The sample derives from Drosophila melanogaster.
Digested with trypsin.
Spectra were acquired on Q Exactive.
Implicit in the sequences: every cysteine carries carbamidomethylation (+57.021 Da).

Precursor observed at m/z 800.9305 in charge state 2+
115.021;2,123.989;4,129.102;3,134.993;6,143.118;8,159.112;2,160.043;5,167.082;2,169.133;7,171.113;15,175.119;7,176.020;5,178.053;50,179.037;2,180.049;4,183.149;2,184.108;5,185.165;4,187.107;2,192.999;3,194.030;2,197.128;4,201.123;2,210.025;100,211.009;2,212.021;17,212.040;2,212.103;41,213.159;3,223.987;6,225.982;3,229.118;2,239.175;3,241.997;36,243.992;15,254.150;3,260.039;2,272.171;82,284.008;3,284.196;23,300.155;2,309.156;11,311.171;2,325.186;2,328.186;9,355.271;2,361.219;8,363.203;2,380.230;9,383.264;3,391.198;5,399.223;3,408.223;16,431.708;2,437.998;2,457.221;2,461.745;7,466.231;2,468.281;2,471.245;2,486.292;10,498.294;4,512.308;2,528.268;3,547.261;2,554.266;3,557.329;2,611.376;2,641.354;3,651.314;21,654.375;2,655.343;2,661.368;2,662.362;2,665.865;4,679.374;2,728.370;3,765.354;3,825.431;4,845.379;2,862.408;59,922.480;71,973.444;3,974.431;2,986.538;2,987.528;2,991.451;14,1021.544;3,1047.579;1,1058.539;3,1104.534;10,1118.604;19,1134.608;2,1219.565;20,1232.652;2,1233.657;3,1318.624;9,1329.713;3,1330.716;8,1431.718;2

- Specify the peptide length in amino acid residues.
  15 residues long.

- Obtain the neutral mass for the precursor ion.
  1599.846 Da; that is (m/z − 1.00728) times 2.

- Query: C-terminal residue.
  Arginine, i.e. R.

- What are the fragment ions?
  {"175.119": "y1 +R", "272.171": "y2 +P", "728.370": "y6", "825.431": "y7 +P", "922.480": "y8 +P", "461.745": "y8++", "1021.544": "y9 +V", "1118.604": "y10 +P", "1232.652": "y11 +N", "679.374": "b7", "254.150": "b3-H2O", "466.231": "b5-NH3", "661.368": "b7-H2O", "662.362": "b7-NH3", "309.156": "int(PNP)", "311.171": "int(NPV)", "325.186": "int(LPN)", "408.223": "int(PNPV)", "554.266": "int(PPLMD)", "651.314": "int(PPPLMD)", "1233.657": "y11 isotope"}

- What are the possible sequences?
  1. ASLPNPVPPPLMDPR [almost certain]
Likely co-fragmented peptide: AVLVDLEPGTMDSVR (2+, m/z 801.41): b2 171.113, b3 284.196, y3 361.219, b4 383.264, b5 498.294, b6 611.376, y7 765.354, y8 862.408, y9 991.451, y10 1104.534, y11 1219.565, y12 1318.624, y13 1431.718